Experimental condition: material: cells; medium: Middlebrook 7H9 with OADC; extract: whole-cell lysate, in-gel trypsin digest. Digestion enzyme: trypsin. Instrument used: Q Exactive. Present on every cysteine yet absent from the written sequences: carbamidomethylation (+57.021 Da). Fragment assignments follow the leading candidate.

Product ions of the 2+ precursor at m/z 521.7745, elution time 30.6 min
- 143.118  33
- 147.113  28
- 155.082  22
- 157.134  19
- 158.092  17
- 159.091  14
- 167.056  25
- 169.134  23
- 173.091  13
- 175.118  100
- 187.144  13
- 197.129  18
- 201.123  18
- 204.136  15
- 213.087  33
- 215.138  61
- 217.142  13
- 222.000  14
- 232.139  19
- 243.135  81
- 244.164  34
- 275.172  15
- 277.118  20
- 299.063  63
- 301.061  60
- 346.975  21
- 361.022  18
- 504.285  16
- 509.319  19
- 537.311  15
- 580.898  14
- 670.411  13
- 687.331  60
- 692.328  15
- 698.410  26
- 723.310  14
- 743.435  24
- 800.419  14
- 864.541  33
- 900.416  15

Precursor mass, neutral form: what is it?
By the relation M = (m/z − 1.00728) × 2, M is 1041.534 Da.

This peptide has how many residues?
10 amino acid residues.

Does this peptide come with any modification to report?
Negative.

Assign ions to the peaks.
[(243.135, "b2"), (215.138, "a2"), (687.331, "y7"), (147.113, "y1"), (275.172, "y3"), (204.136, "y2"), (800.419, "y8")]

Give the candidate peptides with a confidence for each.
{"IEIPDAEAGK": 0.99}

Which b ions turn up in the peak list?
b2.

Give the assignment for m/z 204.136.
mz=204.136; ion=y2; description=the last 2 residues (GK), charge 1+

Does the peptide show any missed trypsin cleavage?
None.

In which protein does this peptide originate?
3-dehydroquinate synthase (aroB, P9WPX9), residues 69 to 78.